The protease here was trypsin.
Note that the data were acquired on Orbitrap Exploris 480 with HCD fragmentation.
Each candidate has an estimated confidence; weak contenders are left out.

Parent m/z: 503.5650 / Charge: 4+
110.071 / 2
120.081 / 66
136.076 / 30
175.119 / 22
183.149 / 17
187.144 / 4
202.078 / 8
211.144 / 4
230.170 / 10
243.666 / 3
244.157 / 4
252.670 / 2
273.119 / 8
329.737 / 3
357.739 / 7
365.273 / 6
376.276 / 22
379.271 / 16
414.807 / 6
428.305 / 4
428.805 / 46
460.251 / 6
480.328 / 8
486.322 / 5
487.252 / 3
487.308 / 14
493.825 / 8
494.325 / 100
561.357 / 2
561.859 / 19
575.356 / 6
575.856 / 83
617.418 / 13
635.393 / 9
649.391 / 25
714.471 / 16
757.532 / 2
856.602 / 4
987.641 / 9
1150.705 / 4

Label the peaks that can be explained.
376.276 y1 +K(tmt), 252.670 y2 2+ +Q, 617.418 y3 +I, 714.471 y4 +P, 357.739 y4 2+, 329.737 b2 2+ +(tmt)-K(tmt)A, 757.532 b3 +V, 379.271 b3 2+, 856.602 b4 +V, 428.805 b4 2+, 987.641 b5 +M, 494.325 b5 2+, 1150.705 b6 +Y, 575.856 b6 2+, 649.391 b7 2+ +F, 486.322 y2-H2O, 487.308 y2-NH3, 244.157 y2-NH3 2+, 183.149 int(PI-CO), 211.144 int(PI), 120.081 imm. F, 136.076 imm. Y, 230.170 cleaved tag

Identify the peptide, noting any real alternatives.
1. (tmt)-K(tmt)AVVMYFPIQK(tmt) [0.99]

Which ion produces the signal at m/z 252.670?
The ion at m/z 252.670 is y2 2+, corresponding to the last 2 residues (QK), charge 2+.

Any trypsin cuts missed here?
1 (after K1).

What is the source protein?
2,3,4,5-tetrahydropyridine-2,6-dicarboxylate N-succinyltransferase (EG352_02520, A0AAD0YQZ3, Chryseobacterium indologenes), residues 56 to 66 (shared; other genes: 3).

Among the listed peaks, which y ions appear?
y1, y2, y3 and y4.